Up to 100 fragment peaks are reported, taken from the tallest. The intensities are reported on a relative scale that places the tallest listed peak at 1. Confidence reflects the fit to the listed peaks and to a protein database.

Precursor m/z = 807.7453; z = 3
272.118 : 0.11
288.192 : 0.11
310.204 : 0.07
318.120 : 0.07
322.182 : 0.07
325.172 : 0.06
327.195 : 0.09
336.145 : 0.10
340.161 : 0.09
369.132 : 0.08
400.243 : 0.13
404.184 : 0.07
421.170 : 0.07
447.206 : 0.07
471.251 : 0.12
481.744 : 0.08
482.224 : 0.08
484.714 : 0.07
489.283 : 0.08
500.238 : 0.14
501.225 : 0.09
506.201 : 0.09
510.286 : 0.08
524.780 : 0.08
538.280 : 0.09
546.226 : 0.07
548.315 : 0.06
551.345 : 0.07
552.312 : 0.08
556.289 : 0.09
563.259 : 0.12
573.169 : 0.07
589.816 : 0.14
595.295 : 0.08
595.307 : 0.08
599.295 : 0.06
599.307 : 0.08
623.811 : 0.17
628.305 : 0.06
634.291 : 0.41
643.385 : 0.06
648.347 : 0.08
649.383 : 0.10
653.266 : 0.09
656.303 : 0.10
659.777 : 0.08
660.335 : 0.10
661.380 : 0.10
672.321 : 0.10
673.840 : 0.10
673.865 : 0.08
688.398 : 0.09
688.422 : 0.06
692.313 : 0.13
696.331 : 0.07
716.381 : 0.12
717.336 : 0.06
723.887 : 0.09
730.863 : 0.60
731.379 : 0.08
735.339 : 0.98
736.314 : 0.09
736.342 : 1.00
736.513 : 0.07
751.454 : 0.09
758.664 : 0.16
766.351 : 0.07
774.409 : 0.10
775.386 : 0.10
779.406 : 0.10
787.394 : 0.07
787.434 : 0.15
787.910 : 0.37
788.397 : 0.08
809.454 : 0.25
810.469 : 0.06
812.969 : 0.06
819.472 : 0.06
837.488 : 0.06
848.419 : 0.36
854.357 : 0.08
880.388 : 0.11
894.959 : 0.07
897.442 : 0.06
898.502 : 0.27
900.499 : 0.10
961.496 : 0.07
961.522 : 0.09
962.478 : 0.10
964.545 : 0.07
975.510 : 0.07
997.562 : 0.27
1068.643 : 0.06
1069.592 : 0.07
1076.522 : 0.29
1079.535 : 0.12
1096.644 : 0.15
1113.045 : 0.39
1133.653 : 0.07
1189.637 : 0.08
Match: PVIAAVHGGC[+57.0215]IGGGVDLITAC[+57.0215]DIR
Match confidence: firm, 99%
Next best: none close
PTMs: carbamidomethylation on C10 and carbamidomethylation on C21 | Theoretical neutral mass: 2420.2304 Da | Mass error: -6.8 ppm | Intensity explained: 33% | Bond coverage: 14 of 23 | Neutral mass: 2420.214 Da | Order taken from the database: P1-V2, A4-V6, G8-C10, C21-R24
Explained peaks:
563.259	y4
634.291	y5
735.339	y6
848.419	y7
961.522	y8
1076.522	y9
673.840	y13^2
1113.045	y22^2
310.204	b3
551.345	b6
688.422	b7
962.478	b10
481.744	b10^2
538.280	b11^2
1189.637	b13
595.307	b13^2
623.811	b14^2
730.863	b16^2
787.394	b17^2
546.226	y4-NH3
717.336	y6-H2O

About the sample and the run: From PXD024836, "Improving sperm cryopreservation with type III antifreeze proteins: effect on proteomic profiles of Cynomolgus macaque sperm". Conditions of this sample: organism: Macaca fascicularis; material: sperm. The protein sample was treated with trypsin for digestion. Spectra from timsTOF Pro.